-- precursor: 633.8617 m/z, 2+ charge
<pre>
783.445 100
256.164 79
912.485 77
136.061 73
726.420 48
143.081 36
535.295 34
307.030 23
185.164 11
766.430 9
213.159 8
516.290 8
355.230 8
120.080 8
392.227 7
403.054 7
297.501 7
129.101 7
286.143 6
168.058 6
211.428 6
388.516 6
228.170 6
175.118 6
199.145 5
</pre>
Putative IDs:
1) [+43.0058]-VLVEGPLNNLR | 0.90
Mods: carbamylation on the N-terminus
Elemental formula: C55H95N17O17
Theoretical neutral mass: 1265.7092 Da
Share of listed intensity explained: 68%
Backbone bonds with an ion: 7 of 10
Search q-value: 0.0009
From protein: Regulator of nonsense transcripts 1 (UPF1, Q92900)
Taxon: Homo sapiens
Identified fragments: b1 143.081 | y1 175.118 | internal LV-CO 185.164 | internal LV 213.159 | a2 228.170 | b2 256.164 | b3 355.230 | y7++ 392.227 | y4 516.290 | y6 726.420 | y7-NH3 766.430 | y7 783.445 | y8 912.485

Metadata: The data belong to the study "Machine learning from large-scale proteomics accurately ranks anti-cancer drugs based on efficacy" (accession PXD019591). The biological source of the sample is Homo sapiens. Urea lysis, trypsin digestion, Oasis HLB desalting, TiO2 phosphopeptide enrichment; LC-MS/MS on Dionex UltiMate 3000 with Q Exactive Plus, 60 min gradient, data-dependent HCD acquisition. Sample details: material: cancer cell line. Proteins were digested with trypsin. The mass spectrometer used for acquisition was Q Exactive Plus.